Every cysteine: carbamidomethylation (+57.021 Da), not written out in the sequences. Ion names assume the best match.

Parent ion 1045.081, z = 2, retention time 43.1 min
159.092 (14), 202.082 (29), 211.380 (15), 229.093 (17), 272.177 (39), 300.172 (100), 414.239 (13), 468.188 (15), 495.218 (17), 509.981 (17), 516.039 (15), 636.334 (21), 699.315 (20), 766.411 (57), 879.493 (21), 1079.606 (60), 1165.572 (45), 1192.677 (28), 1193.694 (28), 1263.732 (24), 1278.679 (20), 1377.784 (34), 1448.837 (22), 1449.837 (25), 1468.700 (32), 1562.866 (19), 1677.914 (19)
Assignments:
y8	766.411
y9	879.493
y11	1079.606
y12	1192.677
y13	1263.732
y14	1377.784
y15	1448.837
y16	1562.866
b2	300.172
a2	272.177
NN internal	229.093
immonium W	159.092
y15 M+1	1449.837
Ranked matches:
1. IWINNANAISLIYSGAGALK, probability 0.90
PTMs: none
Chemical formula: C96H153N25O27
Calculated monoisotopic mass: 2088.1368 Da
Measured neutral mass: 2088.147 Da
Residues whose order the peaks leave open: I1-W2, I3-N4, S10-L11, Y13-K20

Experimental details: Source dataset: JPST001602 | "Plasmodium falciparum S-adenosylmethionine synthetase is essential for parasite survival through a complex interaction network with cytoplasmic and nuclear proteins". Experimental condition: organism: Plasmodium falciparum; strain: NF54; extract: streptavidin pull-down of biotinylated proteins; method: nanoLC-MS/MS Orbitrap Exploris 480 DDA positive mode. Peptides were produced with trypsin as the protease. Fragmented by HCD.